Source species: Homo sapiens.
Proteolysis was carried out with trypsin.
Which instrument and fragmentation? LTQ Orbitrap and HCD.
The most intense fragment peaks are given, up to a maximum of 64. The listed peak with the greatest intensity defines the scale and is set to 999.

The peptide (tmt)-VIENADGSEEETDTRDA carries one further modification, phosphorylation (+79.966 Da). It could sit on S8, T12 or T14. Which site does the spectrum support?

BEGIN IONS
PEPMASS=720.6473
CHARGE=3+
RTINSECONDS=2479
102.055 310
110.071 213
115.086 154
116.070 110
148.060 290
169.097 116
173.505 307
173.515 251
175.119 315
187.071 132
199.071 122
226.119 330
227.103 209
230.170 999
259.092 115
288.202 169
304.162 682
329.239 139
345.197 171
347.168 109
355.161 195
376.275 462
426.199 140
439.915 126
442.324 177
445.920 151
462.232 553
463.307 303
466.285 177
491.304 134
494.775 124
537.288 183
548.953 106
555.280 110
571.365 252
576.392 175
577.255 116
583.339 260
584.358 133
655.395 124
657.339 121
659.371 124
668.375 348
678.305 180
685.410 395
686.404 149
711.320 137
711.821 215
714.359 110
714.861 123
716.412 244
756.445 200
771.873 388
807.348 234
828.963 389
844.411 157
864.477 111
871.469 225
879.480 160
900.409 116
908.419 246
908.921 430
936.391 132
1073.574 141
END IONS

Checked against y6 at 678.305, y7 at 807.348 and y8 at 936.391: S8 fits, no fit for T12. Modification at S8 explains y4 at 462.232, y6 at 678.305 and y7 at 807.348; modification at T14 does not. The site is S8, that is, (tmt)-VIENADGS(ph)EEETDTRDA.

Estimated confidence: 99%
Explained peaks: 102.055 immonium E, 187.071 y2-H2O, 230.170 tag ion, 329.239 b1, 442.324 b2, 462.232 y4, 571.365 b3, 577.255 y5, 668.375 b4-NH3, 678.305 y6, 685.410 b4, 756.445 b5, 807.348 y7, 871.469 b6, 936.391 y8